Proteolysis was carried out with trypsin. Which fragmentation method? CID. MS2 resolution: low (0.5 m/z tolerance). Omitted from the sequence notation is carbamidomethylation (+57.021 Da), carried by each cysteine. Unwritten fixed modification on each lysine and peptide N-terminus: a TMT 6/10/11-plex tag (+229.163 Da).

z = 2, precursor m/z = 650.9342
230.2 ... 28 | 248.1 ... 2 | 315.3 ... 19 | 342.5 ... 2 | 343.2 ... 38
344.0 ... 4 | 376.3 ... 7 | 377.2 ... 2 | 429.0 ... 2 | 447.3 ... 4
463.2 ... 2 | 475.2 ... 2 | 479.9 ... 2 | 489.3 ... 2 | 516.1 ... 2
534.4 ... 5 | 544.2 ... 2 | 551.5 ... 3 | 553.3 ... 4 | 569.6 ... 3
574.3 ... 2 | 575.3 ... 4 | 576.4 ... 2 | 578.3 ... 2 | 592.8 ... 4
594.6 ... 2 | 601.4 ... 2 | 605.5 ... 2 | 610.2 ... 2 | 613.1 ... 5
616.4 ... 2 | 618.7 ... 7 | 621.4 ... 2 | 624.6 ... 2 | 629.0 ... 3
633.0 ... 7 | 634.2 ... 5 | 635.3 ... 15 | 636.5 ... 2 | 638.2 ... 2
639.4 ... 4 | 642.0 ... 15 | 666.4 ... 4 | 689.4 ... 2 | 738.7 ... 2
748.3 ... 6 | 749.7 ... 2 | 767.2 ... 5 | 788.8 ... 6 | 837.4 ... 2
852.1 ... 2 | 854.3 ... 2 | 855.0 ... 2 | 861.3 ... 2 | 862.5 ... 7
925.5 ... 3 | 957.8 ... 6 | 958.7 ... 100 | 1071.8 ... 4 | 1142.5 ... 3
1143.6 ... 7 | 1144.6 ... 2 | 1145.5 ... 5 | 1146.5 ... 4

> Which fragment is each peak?
315.3: a1 | 343.2: b1 | 376.3: y1 | 377.2: y1 isotope | 447.3: y2 | 479.9: y7^2 | 534.4: y3 | 553.3: b3 | 635.3: y4 | 642.0: precursor-18^2 | 666.4: b4 | 748.3: y5 | 925.5: b7 | 958.7: y7

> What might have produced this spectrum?
IPIITSAK
Match probability: 99%
Runners-up: -

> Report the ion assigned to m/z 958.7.
m/z 958.7 = y7; the last 7 residues (PIITSAK), charge 1+.

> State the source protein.
Microfibrillar-associated protein 3-like (MFAP3L, O75121), residues 208 to 215 (shared; other genes: 1).